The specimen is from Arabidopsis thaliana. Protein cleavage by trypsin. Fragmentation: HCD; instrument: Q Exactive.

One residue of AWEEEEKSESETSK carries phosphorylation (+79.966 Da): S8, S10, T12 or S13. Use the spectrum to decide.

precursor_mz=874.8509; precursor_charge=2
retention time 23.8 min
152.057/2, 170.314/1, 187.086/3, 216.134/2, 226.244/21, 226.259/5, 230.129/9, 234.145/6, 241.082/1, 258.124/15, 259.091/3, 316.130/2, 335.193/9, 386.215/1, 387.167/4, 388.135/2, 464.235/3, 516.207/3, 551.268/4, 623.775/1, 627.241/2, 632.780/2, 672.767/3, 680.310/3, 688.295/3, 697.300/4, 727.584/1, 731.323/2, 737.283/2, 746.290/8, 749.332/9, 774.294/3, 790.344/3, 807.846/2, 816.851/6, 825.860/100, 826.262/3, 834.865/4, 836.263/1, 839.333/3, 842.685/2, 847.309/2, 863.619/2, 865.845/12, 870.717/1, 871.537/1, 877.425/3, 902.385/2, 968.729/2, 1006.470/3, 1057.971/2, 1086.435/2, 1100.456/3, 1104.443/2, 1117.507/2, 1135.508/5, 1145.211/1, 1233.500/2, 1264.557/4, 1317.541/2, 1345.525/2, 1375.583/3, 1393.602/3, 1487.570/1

The site is S8, that is, AWEEEEKS(+79.97)ESETSK. Modification at S8 explains y5+ at 551.268 and y6+ at 680.310; modification at S10 does not. S8 fits y3+ at 335.193, y4+ at 464.235 and y5+ at 551.268; the alternative, T12, fails to. The site that agrees with y2+ at 234.145, y3+ at 335.193 and y5+ at 551.268 is S8 and not S13.

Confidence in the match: 0.99
What each peak is: [(234.145, "y2+"), (335.193, "y3+"), (464.235, "y4+"), (551.268, "y5+"), (680.310, "y6+"), (847.309, "y7+"), (1104.443, "y9+"), (746.290, "y12++"), (839.333, "y13++"), (258.124, "b2+"), (387.167, "b3+"), (516.207, "b4+"), (774.294, "b6+"), (902.385, "b7+"), (216.134, "y2-H2O+"), (749.332, "y7-H3PO4+"), (877.425, "y8-H3PO4+"), (1006.470, "y9-H3PO4+"), (1086.435, "y9-H2O+"), (1135.508, "y10-H3PO4+"), (1264.557, "y11-H3PO4+"), (632.780, "y11-H3PO4++"), (672.767, "y11-H2O++"), (1393.602, "y12-H3PO4+"), (697.300, "y12-H3PO4++"), (737.283, "y12-H2O++"), (790.344, "y13-H3PO4++"), (627.241, "b5-H2O+"), (1100.456, "b9-H3PO4+"), (230.129, "a2+"), (825.860, "precursor-H3PO4++"), (865.845, "precursor-H2O++"), (241.082, "internal EE-H2O"), (259.091, "internal EE"), (316.130, "internal WE"), (388.135, "internal EEE")]